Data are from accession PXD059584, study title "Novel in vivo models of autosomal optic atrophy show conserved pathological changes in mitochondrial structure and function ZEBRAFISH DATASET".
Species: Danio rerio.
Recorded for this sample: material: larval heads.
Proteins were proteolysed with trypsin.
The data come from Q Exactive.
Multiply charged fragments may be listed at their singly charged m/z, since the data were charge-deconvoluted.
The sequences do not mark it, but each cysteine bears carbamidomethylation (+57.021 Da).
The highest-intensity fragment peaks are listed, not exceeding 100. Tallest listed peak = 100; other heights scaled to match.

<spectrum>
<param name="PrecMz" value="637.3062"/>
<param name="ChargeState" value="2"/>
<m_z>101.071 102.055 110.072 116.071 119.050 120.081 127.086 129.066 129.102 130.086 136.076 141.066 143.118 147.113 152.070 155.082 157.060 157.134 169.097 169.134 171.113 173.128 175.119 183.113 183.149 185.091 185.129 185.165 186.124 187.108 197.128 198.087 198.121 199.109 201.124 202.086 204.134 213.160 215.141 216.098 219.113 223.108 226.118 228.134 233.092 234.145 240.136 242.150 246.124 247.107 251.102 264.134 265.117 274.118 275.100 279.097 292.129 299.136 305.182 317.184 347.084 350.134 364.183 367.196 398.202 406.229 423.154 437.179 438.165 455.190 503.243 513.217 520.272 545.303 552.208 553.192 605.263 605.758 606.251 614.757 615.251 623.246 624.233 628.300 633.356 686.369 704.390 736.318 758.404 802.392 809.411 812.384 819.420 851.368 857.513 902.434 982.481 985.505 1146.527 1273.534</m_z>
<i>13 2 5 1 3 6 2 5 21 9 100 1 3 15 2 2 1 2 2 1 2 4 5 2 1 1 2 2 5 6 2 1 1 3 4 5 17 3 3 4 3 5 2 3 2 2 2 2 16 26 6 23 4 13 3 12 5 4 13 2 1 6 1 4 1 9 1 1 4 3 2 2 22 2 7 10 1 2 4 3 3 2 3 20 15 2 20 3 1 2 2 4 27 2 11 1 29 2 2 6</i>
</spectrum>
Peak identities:
101.071	a1
129.102	y1-H2O
130.086	y1-NH3
136.076	immonium Y
147.113	y1
157.134	int. AL-CO
185.129	int. AL
186.124	y2-H2O
187.108	y2-NH3
198.087	int. NT-H2O
204.134	y2
216.098	int. NT
228.134	int. LN
251.102	int. YD-CO
264.134	a2
274.118	b2-H2O
275.100	b2-NH3
279.097	int. YD
292.129	b2
305.182	y3
317.184	y6^2
350.134	int. YDA
406.229	y4
437.179	b3-H2O
438.165	b3-NH3
455.190	b3
503.243	y5-NH3
520.272	y5
552.208	b4-H2O
553.192	b4-NH3
623.246	b5-H2O
624.233	b5-NH3
628.300	parent-H2O^2
633.356	y6
704.390	y7
802.392	y8-NH3
819.420	y8
982.481	y9
Peptide: QYYDALNTTGK
Probability: 0.99
Mods: none; Chemical formula: C56H84N14O20; Calculated mass: 1272.5986 Da; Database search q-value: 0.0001; Protein: Sk-tropomodulin (tmod4, Q9PUQ6); Position in protein: 142-152; Neutral mass: 1272.598 Da; Stretches of unproven order: Q1-Y2